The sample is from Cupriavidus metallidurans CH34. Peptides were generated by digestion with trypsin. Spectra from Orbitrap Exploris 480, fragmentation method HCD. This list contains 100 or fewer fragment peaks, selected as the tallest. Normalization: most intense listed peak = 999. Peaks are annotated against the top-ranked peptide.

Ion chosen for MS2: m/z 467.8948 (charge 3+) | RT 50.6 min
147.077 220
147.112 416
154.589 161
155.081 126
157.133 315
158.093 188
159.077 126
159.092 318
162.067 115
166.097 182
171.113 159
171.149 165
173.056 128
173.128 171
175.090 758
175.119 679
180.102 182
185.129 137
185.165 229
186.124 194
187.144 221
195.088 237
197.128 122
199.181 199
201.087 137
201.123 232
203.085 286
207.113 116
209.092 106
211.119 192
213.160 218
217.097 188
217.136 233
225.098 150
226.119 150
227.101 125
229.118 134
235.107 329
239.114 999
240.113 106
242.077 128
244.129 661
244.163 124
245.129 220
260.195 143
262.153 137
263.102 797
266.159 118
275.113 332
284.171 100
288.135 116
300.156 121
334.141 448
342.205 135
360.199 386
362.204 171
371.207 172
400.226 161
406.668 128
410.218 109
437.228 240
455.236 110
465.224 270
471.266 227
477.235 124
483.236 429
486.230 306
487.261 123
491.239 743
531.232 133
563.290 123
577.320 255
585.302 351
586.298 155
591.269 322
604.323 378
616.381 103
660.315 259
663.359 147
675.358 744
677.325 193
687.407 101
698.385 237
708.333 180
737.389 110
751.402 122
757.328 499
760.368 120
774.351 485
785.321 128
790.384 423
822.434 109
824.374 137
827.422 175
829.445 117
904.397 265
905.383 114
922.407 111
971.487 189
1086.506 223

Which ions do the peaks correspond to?
147.112: y1 +K, 284.171: y2 +H, 371.207: y3 +S, 486.230: y4 +D, 585.302: y5 +V, 698.385: y6 +I, 827.422: y7 +E, 971.487: y9 +GS, 1086.506: y10 +D, 203.085: b2 +AM, 266.159: y2-H2O, 235.107: y4-NH3 2+, 477.235: y9-H2O 2+, 175.090: a2

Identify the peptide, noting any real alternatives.
AMLDGSEIVDSHK
P(correct): 0.99

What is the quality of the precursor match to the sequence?
m/z calculated: 467.8941. Resulting error: +1.4 ppm.